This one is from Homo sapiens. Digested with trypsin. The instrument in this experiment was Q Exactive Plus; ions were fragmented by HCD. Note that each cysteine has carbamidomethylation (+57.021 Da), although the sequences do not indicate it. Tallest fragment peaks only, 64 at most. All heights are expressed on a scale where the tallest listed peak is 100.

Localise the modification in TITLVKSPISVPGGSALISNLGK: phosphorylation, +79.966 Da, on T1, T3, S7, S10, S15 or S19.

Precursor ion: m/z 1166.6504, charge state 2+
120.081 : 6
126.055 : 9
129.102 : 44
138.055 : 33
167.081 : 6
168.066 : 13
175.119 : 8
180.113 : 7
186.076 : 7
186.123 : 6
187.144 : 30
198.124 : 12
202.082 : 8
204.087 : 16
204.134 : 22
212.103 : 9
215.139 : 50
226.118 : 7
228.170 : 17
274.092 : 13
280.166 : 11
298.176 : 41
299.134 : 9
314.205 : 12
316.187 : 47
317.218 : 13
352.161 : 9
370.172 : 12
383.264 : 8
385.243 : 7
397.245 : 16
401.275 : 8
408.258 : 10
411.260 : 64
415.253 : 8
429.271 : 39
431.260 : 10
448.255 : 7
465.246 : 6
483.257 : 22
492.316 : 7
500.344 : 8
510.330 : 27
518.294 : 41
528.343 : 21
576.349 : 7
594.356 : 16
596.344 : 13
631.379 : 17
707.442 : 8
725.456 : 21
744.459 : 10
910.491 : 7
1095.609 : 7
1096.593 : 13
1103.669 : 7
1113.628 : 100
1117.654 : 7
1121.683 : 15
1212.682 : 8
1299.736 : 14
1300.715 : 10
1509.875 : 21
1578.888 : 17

The position is S7, as in TITLVKS(ph)PISVPGGSALISNLGK. It is S7, and not S10, that fits y14 at 1299.736 and y16 at 1509.875. The assignment to S7 agrees with b3 at 316.187, b4 at 429.271 and b5 at 528.343, while the assignment to T3 does not. Placement on S7 fits b2 at 215.139, b3 at 316.187 and b4 at 429.271; placement on T1 does not.

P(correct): 99%
Identified fragments:
129.102 y1-H2O
186.123 y2-H2O
187.144 a2
202.082 internal-SN
204.134 y2
212.103 internal-PGG
215.139 b2
228.170 internal-VK
298.176 b3-H2O
299.134 internal-PGGS
314.205 internal-TLV
316.187 b3
317.218 y3
370.172 internal-PGGSA
385.243 internal-SALI
397.245 internal-PISV
401.275 a4
411.260 b4-H2O
429.271 b4
431.260 y4
483.257 internal-PGGSAL
500.344 a5
510.330 b5-H2O
518.294 y5
528.343 b5
631.379 y6
725.456 b7-H3PO4
744.459 y7
1095.609 y12-H2O
1096.593 y12-NH3
1113.628 y12
1117.654 parent-H3PO4^2
1121.683 b11-H3PO4
1212.682 y13
1299.736 y14
1509.875 y16
1578.888 y17-H3PO4